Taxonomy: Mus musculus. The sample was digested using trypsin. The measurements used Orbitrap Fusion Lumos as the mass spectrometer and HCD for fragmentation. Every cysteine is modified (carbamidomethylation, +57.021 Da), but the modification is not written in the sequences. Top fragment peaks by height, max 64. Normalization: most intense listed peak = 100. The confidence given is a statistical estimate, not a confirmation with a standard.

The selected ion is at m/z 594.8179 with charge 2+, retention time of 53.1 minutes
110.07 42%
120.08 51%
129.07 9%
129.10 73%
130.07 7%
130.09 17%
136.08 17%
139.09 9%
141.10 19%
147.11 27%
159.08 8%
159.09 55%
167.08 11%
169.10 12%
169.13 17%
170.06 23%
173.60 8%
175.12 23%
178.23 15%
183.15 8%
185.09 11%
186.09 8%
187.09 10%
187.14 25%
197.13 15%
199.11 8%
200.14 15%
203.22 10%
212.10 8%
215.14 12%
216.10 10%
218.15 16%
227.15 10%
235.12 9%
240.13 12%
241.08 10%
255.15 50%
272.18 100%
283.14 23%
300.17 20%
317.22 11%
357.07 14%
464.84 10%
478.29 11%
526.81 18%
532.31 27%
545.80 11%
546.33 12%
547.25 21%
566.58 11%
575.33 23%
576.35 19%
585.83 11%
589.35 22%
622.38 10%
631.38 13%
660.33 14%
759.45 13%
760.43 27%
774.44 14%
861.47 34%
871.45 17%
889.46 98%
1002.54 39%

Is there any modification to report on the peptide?
None to report.

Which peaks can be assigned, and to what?
147.11 -> y1 +K, 218.15 -> y2 +A, 317.22 -> y3 +V, 532.31 -> y5 +SQ, 631.38 -> y6 +V, 760.43 -> y7 +E, 889.46 -> y8 +E, 1002.54 -> y9 +L, 300.17 -> b2 +WL, 129.10 -> y1-H2O, 130.09 -> y1-NH3, 871.45 -> y8-H2O, 272.18 -> a2, 159.09 -> imm W

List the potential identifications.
{"WLEEVSQVAK": "high"}

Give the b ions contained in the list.
b2.

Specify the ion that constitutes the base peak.
The identity of the m/z 272.18 peak is a2: the first 2 residues (WL), charge 1+, minus CO.

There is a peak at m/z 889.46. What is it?
It is y8 at m/z 889.46: the last 8 residues (EEVSQVAK), charge 1+.

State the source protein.
Numb-like protein (Numbl, O08919), residues 416 to 425.